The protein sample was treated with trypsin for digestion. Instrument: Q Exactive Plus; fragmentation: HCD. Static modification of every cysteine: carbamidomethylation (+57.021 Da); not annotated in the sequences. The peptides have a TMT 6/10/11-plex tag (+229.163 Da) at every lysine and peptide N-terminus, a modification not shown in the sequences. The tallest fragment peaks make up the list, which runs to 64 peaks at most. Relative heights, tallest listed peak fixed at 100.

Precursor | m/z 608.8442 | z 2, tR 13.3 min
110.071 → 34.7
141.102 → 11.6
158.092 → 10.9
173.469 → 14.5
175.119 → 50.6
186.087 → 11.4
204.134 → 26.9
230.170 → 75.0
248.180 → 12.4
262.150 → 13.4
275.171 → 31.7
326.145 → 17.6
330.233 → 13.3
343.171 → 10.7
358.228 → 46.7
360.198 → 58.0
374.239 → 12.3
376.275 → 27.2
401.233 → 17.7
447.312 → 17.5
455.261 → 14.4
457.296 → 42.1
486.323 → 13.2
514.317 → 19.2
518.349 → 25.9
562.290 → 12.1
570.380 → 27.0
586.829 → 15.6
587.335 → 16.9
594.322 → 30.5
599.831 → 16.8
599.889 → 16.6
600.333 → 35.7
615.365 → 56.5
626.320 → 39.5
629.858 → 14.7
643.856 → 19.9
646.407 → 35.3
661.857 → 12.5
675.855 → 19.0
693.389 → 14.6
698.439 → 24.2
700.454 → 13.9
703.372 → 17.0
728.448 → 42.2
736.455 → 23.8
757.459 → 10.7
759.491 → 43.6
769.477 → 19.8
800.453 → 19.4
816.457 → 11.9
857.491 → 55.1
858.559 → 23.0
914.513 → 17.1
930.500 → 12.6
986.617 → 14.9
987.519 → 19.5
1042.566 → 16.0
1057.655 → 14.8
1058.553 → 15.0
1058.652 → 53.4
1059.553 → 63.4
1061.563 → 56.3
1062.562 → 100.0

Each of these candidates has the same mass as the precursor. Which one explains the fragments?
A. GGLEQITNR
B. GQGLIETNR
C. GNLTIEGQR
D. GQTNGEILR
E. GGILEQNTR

Best fit: C

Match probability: 99%
Matched peaks:
175.119 y1
360.198 y3
703.372 y6
816.457 y7
930.500 y8
401.233 b2
514.317 b3
615.365 b4
728.448 b5
857.491 b6
914.513 b7
1042.566 b8
158.092 y1-NH3
343.171 y3-NH3
486.323 a3
700.454 a5
600.333 precursor-NH3²⁺
230.170 tag ion